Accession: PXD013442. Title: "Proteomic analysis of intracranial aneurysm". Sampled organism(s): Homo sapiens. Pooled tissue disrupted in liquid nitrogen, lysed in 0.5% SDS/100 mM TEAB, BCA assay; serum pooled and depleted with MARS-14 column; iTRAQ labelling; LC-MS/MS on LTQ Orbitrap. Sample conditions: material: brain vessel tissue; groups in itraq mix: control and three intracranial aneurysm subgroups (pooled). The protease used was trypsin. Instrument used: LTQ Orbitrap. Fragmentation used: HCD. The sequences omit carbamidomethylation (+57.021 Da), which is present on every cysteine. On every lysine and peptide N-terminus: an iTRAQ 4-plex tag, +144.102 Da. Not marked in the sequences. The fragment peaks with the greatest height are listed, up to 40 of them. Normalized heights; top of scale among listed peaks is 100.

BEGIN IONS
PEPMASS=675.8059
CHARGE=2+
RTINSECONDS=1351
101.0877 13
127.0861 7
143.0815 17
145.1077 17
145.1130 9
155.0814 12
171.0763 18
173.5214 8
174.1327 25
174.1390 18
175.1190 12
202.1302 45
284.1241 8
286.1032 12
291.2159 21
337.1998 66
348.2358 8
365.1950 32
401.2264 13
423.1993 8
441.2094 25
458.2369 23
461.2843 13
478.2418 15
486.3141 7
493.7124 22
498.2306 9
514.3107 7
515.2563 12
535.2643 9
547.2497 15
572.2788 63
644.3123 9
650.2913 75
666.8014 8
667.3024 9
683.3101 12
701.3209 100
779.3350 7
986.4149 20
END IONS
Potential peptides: {"GYP(+15.99)GDEGGPGER": "90%"}
Modified residues: oxidation on P3
Calculated monoisotopic mass: 1349.5970 Da
Error: +0.2 ppm
Share of listed intensity explained: 81%
Bonds covered: 9 of 11
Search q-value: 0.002
What each peak is: int(GP-CO) 127.0861, int(P(+15.99)G-CO) 143.0815, tag ion 145.1077, int(GP) 155.0814, int(P(+15.99)G) 171.0763, a1 174.1390, y1 175.1190, b1 202.1302, int(PGE) 284.1241, int(P(+15.99)GD) 286.1032, a2 337.1998, b2 365.1950, y4-NH3 441.2094, y4 458.2369, b3 478.2418, y10^2 493.7124, y5-NH3 498.2306, y5 515.2563, b4 535.2643, y6 572.2788, b5 650.2913, p-H2O^2 666.8014, p-H2O^2 13C 667.3024, y7-H2O 683.3101, y7 701.3209, b6 779.3350, y10 986.4149